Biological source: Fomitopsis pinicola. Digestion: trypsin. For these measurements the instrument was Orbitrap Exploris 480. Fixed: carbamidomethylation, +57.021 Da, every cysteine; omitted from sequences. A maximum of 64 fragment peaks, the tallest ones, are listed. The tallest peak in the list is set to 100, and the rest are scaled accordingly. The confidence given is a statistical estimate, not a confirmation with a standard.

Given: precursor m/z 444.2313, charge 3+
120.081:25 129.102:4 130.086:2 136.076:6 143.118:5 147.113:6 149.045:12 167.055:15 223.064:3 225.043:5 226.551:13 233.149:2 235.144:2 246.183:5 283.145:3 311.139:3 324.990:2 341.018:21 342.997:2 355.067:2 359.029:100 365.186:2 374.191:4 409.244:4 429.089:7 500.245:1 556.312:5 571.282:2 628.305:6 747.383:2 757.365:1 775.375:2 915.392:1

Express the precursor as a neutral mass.
Neutral mass: 1329.672 Da; formula: (m/z − 1.00728) × 3.

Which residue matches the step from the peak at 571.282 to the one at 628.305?
The interval measures 57.023 and matches glycine (G), residue mass 57.021.

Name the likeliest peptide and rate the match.
AVREDGFFYVK
Certainty: 99%

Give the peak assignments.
[(120.08, "immonium F"), (129.10, "y1-H2O"), (130.09, "y1-NH3"), (136.08, "immonium Y"), (143.12, "a2"), (147.11, "y1"), (246.18, "y2"), (409.24, "y3"), (500.25, "int VRED"), (556.31, "y4"), (571.28, "b5"), (628.31, "b6"), (747.38, "a7"), (757.37, "b7-H2O"), (775.38, "b7")]